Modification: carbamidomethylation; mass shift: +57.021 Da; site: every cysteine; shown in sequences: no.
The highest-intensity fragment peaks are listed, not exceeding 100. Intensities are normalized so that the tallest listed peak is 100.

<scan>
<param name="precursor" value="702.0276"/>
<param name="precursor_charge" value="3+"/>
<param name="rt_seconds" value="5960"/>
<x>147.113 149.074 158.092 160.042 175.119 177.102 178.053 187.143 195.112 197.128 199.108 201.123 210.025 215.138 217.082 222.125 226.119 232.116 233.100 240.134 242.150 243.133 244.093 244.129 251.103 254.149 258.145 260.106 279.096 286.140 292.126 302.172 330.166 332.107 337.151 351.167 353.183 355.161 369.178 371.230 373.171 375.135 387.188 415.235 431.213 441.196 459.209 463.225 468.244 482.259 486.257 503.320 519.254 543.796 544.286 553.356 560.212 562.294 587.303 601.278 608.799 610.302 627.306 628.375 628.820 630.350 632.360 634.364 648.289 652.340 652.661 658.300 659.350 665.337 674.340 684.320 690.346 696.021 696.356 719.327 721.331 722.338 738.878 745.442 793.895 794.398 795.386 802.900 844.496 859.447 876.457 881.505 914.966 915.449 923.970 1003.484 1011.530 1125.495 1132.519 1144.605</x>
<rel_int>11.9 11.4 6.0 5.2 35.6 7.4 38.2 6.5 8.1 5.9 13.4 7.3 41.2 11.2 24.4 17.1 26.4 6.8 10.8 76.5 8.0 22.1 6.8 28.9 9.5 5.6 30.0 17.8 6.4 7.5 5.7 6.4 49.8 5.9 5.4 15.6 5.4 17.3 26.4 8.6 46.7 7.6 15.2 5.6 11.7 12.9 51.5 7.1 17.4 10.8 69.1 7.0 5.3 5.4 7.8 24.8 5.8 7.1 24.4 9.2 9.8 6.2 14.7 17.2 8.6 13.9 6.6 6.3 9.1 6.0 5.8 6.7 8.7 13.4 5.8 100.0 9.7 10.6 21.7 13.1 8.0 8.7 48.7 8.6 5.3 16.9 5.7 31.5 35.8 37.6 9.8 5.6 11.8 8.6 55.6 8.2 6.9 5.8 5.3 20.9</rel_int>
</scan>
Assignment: EKELQFLEEEEQLQRR
Estimated probability: 0.99
Modifications: none
Chemical formula: C90H146N26O32
Cleavages seen: 9 of 15
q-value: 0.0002
Protein's organism: Homo sapiens
Annotated peaks:
ion	m/z
y1-NH3	158.092
y1	175.119
b2-H2O	240.134
b2	258.145
b3-H2O	369.178
internal KEL	371.230
b3	387.188
y6²⁺	415.235
b4-H2O	482.259
y8²⁺	544.286
y9²⁺	608.799
y10²⁺	665.337
precursor-H2O³⁺	696.021
precursor-NH3³⁺	696.356
y11²⁺	738.878
y12-H2O²⁺	793.895
y12-NH3²⁺	794.398
y12²⁺	802.900
y13²⁺	859.447
y14-H2O²⁺	914.966
y14-NH3²⁺	915.449
y14²⁺	923.970

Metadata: Derived from Homo sapiens. Conditions of this sample: material: reconstructed human epidermis; treatment: phthalic anhydride (13C). Digestion protease: trypsin. Recorded on Q Exactive HF.